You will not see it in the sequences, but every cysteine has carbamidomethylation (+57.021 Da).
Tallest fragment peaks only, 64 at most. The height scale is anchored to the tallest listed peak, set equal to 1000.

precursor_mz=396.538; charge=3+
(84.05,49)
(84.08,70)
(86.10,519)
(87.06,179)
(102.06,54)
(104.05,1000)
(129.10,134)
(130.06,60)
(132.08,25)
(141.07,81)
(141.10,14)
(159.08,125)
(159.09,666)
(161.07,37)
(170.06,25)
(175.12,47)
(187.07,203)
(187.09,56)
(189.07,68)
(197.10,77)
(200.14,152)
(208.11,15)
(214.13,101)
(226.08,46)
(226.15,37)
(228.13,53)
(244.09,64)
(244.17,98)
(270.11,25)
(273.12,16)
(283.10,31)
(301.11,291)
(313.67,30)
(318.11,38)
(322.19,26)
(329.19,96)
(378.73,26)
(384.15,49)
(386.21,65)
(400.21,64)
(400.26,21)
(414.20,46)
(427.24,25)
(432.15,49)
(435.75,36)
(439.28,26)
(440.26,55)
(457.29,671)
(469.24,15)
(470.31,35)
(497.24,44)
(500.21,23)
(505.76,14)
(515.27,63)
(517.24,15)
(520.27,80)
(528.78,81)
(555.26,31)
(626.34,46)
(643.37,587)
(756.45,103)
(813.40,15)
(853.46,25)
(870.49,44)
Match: MGENLWGRPK (99%)
Molecular formula: C52H82N16O14S; Theoretical neutral mass: 1186.5917 Da; Explained intensity: 87%; Backbone bonds with an ion: 8 of 9; Taxon: Caulobacter vibrioides; Precursor neutral mass: 1186.592 Da; Order not fixed by the main ion series: P9-K10
Fragment assignments:
244.17	y2
400.26	y3
457.29	y4
643.37	y5
322.19	y5^2+
756.45	y6
378.73	y6^2+
870.49	y7
435.75	y7^2+
528.78	y9^2+
189.07	b2
318.11	b3
432.15	b4
129.10	y1-H2O
226.15	y2-H2O
439.28	y4-H2O
440.26	y4-NH3
626.34	y5-NH3
313.67	y5-NH3^2+
853.46	y7-NH3
427.24	y7-NH3^2+
520.27	y9-NH3^2+
161.07	a2
159.08	GE-CO internal
187.07	GE internal
200.14	NL-CO internal
214.13	GR internal
226.08	EN-H2O internal
228.13	NL internal
244.09	EN internal
283.10	GEN-H2O internal
301.11	GEN internal
400.21	WGR internal
414.20	GENL internal
84.05	E-H2O immonium
84.08	K-NH3 immonium
86.10	L/I immonium
87.06	N immonium
102.06	E immonium
104.05	M immonium
159.09	W immonium

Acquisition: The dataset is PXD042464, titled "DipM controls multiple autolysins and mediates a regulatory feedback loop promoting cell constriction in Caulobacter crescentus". Derived from Caulobacter vibrioides. Experimental condition: strain: NA1000 derivative; material: cells; extract: anti-FLAG co-immunoprecipitation after formaldehyde crosslinking. Proteins were cut into peptides with trypsin. The measurements used Q Exactive Plus as the mass spectrometer and HCD for fragmentation.